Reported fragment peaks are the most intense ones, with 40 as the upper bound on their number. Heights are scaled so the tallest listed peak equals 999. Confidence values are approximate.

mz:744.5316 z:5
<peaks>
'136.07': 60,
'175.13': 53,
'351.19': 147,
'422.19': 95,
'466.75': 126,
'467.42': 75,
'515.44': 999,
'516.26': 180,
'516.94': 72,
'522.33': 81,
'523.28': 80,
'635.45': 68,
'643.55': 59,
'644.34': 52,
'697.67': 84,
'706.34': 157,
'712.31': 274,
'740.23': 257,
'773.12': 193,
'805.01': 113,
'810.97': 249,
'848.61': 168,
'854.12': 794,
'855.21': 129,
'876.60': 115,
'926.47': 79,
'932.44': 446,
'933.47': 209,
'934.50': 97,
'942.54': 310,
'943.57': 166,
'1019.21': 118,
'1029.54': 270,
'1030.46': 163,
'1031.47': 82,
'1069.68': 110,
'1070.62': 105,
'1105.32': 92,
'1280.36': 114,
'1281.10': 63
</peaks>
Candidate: VNHATPSAAYAHSADRDWYSDNEMPPEALSQGCK (0.90)
Calculated monoisotopic mass: 3717.6213 Da
Precursor mass error: +0.1 ppm
Bonds covered: 10 of 33
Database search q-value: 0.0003
Annotation: 136.07 -> immonium Y, 351.19 -> b3, 422.19 -> b4, 466.75 -> y9++, 515.44 -> y10++, 522.33 -> y5, 635.45 -> y6, 706.34 -> y7, 773.12 -> b21+++, 805.01 -> y21+++ or b22-H2O+++, 810.97 -> b22+++, 854.12 -> b23+++, 932.44 -> y9, 933.47 -> y9 iso1, 1029.54 -> y10, 1030.46 -> y10 iso1, 1280.36 -> b23++

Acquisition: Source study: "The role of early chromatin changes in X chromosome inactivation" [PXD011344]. Sample: Mus musculus. Sample conditions: strain: TX1072 female embryonic stem cell line or derived clone; material: embryonic stem cell nuclear extract; extract: anti-FLAG immunoprecipitation, on-bead digest. Proteolysis: trypsin. Precursors were fragmented using HCD; instrument: Orbitrap Fusion. The fragment scans are low resolution (about ±0.5 m/z).